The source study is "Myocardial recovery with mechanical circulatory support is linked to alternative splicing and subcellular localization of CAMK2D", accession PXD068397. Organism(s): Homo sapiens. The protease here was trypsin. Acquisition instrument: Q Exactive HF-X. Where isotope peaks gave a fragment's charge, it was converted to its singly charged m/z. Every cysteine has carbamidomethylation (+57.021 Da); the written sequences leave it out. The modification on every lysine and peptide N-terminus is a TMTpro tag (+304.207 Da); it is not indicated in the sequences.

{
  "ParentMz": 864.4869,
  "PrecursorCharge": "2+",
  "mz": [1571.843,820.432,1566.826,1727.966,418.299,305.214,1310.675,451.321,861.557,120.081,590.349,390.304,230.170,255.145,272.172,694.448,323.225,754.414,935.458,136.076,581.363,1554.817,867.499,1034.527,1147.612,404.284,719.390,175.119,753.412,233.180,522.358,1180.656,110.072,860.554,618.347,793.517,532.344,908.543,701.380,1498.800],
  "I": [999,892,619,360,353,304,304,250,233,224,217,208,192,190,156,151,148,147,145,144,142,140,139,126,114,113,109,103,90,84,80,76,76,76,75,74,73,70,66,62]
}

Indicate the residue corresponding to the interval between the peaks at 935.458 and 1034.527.
The residue matching the gap of 99.069 is valine (V), residue mass 99.068.

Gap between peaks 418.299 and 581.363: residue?
A residue mass of 163.063, that of tyrosine (Y), matches the observed gap of 163.064.

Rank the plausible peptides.
- IYLVDSGGAYLPR	secure

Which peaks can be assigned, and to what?
imm(Y) 136.076 | y1 175.119 | y2-NH3 255.145 | y2 272.172 | intact tag 305.214 | a1 390.304 | b1 418.299 | b2 581.363 | b3 694.448 | b4 793.517 | y8 820.432 | b5 908.543 | y9 935.458 | y10 1034.527 | y11 1147.612 | b9 1180.656 | y12 1310.675 | prec 1727.966

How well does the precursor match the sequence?
The theoretical m/z is 864.4862, which gives an error of +0.8 ppm.

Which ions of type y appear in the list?
y1, y2, y8, y9, y10, y11 and y12.